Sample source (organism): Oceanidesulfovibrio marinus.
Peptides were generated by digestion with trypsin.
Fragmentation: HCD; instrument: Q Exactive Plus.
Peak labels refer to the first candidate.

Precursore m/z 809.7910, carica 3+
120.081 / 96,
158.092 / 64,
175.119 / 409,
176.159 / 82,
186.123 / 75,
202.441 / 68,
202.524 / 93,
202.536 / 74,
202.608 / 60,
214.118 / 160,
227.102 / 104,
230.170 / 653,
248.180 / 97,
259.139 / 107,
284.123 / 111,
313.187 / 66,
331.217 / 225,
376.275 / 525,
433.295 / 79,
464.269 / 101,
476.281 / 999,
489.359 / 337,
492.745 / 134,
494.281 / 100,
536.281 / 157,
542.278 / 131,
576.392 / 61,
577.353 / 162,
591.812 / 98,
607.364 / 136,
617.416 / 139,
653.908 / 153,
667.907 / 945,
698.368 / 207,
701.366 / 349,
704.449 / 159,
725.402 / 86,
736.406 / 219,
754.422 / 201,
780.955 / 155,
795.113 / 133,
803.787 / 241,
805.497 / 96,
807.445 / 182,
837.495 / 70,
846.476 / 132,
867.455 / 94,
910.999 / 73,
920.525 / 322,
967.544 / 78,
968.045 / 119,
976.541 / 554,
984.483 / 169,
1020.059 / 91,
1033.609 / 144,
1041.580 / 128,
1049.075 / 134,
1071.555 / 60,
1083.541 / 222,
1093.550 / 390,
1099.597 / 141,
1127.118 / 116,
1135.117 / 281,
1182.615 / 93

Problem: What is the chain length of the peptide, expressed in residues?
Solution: Number of residues: 17.

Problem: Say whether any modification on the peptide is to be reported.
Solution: The answer is yes: a TMT 6/10/11-plex tag on the N-terminus and a TMT 6/10/11-plex tag on K8.

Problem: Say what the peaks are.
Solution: 158.092 [y1-NH3]; 175.119 [y1]; 186.123 [y3-H2O++]; 227.102 [PE internal]; 230.170 [whole tag]; 259.139 [y2-NH3]; 331.217 [b1]; 476.281 [y4]; 494.281 [b2]; 607.364 [b3]; 667.907 [b8++]; 736.406 [b4]; 754.422 [y11++]; 780.955 [b10++]; 803.787 [precursor-H2O+++]; 807.445 [b5]; 837.495 [b11++]; 846.476 [y13++]; 867.455 [y7]; 910.999 [y14++]; 920.525 [b6]; 967.544 [y15++]; 968.045 [y15++ M+1]; 976.541 [b13++]; 1020.059 [b14++]; 1049.075 [y16++]; 1093.550 [y9]; 1127.118 [b16++]

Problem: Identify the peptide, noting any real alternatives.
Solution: [TMT6plex]-TYLEAIGK[TMT6plex]PELYDSLTR [almost certain, 99%]

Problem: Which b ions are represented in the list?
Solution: b1, b2, b3, b4, b5, b6, b8, b10, b11, b13, b14 and b16.

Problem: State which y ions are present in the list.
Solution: y1, y4, y7, y9, y11, y13, y14, y15 and y16.

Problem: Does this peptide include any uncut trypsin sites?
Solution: No site was missed.